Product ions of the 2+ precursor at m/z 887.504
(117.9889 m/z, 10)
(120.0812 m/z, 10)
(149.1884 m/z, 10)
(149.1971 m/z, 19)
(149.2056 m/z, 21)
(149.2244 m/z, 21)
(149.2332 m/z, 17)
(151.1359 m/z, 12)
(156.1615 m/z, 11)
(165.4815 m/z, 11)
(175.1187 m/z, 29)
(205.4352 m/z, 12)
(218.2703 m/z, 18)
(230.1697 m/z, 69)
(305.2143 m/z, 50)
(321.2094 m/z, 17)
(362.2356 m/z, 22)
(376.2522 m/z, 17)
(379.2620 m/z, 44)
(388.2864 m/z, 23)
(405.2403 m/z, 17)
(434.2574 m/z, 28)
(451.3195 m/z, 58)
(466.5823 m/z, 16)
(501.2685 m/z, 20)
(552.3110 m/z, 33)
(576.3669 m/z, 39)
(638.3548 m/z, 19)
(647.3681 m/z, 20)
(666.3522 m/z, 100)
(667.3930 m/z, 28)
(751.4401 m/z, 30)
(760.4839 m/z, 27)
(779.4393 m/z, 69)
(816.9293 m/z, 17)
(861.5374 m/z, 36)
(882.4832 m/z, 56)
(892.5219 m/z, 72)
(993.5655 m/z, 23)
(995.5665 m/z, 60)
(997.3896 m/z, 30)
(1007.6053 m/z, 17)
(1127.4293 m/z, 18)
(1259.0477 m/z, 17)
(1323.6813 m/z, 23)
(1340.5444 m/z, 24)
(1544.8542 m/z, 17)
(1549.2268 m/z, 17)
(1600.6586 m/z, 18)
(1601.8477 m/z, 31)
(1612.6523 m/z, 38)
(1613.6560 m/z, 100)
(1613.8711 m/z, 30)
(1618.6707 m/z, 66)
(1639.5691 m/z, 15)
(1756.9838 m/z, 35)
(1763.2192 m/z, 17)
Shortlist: {"[TMTpro]-GW[Trp->Kynurenin]NILTNSEK[TMTpro]": "high"}
PTMs: a TMTpro tag on the N-terminus, oxidation to kynurenine on W2 and a TMTpro tag on K10; Calculated monoisotopic mass: 1772.9918 Da; Bonds covered: 8 of 9; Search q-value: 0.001; Source protein: NADH-ubiquinone oxidoreductase 75 kDa subunit, mitochondrial (Ndufs1, Q91VD9); Residues: 99-108; Precursor neutral mass: 1772.993 Da
Peak annotations: {"666.35": "b3", "892.52": "b5", "779.44": "b4", "995.57": "y6", "451.32": "y1", "882.48": "y5", "305.21": "cleaved tag", "552.31": "b2", "751.44": "a4", "667.39": "y3", "993.57": "b6", "1323.68": "b9", "362.24": "b1", "638.35": "a3"}

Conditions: The sample analysed here came from Mus musculus. Experimental condition: strain: C57BL/6J; genotype: wild type; mixed in run: ages 6, 15, 24 and 30 months. Enzyme: trypsin. For these measurements the instrument was Orbitrap Fusion Lumos.